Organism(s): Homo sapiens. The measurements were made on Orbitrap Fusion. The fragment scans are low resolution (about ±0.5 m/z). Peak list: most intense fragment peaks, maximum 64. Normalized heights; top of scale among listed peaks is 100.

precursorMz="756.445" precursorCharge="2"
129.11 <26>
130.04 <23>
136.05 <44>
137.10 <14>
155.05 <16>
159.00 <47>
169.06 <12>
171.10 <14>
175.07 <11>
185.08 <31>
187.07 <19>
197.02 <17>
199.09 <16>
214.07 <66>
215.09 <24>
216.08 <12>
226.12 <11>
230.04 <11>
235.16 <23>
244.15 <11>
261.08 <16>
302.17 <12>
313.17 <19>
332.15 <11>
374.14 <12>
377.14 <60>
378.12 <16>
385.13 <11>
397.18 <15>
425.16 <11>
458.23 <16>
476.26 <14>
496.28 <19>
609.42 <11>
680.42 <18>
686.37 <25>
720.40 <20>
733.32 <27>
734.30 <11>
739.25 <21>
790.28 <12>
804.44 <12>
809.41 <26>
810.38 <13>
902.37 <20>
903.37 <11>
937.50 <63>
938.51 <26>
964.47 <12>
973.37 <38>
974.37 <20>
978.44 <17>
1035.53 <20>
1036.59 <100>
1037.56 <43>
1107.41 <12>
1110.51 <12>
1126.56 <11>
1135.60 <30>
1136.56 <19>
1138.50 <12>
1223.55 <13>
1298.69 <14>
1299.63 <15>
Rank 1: VNYVVQEAIVVIR[+10.0083] (prob. 0.99)
Formula: C63[13C]6H116N14[15N]4O19 | Calculated monoisotopic mass: 1510.8747 Da | Share of listed intensity explained: 50% | From protein: AP-2 complex subunit beta (AP2B1, P63010) | Species: Homo sapiens | Observed mass: 1510.875 Da | Stretches of unproven order: V1-N2, V11-I12
Peak labels: 136.05 [imm(Y)] | 185.08 [y1] | 197.02 [b2-17] | 214.07 [b2] | 377.14 [b3] | 378.12 [b3 M+1] | 397.18 [y3] | 458.23 [b4-18] | 476.26 [b4] | 496.28 [y4] | 609.42 [y5] | 680.42 [y6] | 686.37 [b6-17] | 809.41 [y7] | 810.38 [y7 M+1] | 937.50 [y8] | 938.51 [y8 M+1] | 1036.59 [y9] | 1037.56 [y9 M+1] | 1135.60 [y10] | 1136.56 [y10 M+1] | 1298.69 [y11]